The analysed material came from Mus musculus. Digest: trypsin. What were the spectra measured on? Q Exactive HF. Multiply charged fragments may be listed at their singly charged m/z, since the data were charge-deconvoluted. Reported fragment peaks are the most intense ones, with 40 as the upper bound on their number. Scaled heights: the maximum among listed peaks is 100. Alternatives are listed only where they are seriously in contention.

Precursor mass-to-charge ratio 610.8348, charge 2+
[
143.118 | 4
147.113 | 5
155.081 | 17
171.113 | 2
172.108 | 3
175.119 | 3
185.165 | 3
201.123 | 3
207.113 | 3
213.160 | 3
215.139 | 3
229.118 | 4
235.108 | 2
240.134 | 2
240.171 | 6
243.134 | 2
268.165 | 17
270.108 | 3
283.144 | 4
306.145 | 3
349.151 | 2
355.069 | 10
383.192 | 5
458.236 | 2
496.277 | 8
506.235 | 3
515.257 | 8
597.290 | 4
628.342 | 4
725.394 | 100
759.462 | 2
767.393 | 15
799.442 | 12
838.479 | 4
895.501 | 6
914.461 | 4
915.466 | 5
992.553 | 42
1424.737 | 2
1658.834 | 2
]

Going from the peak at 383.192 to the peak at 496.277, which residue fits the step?
The peaks are 113.085 apart, matching leucine or isoleucine (L/I) with residue mass 113.084.

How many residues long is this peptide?
Length: 12 residues.

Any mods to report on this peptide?
No, nothing to report.

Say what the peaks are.
143.12 GL-28 internal; 155.08 PG internal; 171.11 GL internal; 175.12 y1; 201.12 a2; 229.12 b2; 268.17 PGL internal; 270.11 DPG internal; 383.19 b4; 458.24 y4; 496.28 b5; 515.26 y5; 628.34 y6; 725.39 y7; 838.48 y8; 895.50 y9; 992.55 y10

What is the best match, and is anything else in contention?
LDPGLPLGPGER
Assignment confidence: near certain